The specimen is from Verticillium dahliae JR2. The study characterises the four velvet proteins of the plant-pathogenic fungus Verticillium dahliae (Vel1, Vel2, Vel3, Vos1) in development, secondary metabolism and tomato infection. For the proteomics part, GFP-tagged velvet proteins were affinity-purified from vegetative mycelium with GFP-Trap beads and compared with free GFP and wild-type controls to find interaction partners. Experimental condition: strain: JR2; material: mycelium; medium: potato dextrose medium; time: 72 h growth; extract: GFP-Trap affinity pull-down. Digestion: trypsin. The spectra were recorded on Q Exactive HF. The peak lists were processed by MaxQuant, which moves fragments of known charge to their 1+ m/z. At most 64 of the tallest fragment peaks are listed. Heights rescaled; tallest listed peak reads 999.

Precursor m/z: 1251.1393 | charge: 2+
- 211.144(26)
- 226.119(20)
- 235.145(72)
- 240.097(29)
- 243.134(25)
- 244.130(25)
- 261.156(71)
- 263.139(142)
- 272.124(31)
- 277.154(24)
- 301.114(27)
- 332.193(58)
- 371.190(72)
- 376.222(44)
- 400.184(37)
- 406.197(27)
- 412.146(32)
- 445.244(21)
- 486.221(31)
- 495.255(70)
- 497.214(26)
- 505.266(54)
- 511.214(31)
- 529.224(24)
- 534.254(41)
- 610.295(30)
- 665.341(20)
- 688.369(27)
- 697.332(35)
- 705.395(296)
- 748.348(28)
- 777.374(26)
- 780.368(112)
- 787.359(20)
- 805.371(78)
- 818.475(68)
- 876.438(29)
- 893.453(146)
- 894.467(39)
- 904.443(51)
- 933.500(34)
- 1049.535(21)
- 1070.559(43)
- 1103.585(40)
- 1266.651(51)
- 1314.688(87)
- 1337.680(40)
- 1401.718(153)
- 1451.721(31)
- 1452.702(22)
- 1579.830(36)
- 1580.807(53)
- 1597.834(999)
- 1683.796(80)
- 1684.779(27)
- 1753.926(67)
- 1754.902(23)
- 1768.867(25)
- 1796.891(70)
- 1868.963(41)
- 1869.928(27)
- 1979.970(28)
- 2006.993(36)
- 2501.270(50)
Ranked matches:
1. VYIEQDGVPVSPFHDIPLYANK, probability 99%
Modifications: none
Elemental formula: C117H173N27O34
Calculated monoisotopic mass: 2500.2638 Da
Precursor error: +0.1 ppm
Explained intensity: 82%
Cleavages seen: 16 of 21
Protein match: Inorganic pyrophosphatase (BJF96_g1998, A0A2J8CCJ2)
Position in protein: 20-41
Stretches of unproven order: V1-Y2, P9-V10, P12-F13, P17-L18, N21-K22
Annotated peaks: y2 (261.156), y3 (332.193), y4 (495.255), y6 (705.395), y7 (818.475), y8 (933.500), y9 (1070.559), y11 (1314.688), y12 (1401.718), y14 (1597.834), y16 (1753.926), y17 (1868.963), b2 (263.139), b3 (376.222), b4 (505.266), b6 (748.348), b7 (805.371), b8 (904.443), b15 (1683.796), b16 (1796.891), b18 (2006.993), y2-NH3 (244.130), y6-NH3 (688.369), y14-H2O (1579.830), y14-NH3 (1580.807), y18-NH3 (1979.970), b7-H2O (787.359), b12-H2O (1266.651), a2 (235.145), a7 (777.374), precursor (2501.270), IP internal (211.144), IE internal (243.134), DGV internal (272.124), YI internal (277.154), QDG internal (301.114), IEQ internal (371.190), QDGV internal (400.184), YIE internal (406.197), PLYA internal (445.244), IEQD internal (486.221), PFHD internal (497.214), YIEQ internal (534.254), PFHDI internal (610.295), PVSPFH internal (665.341)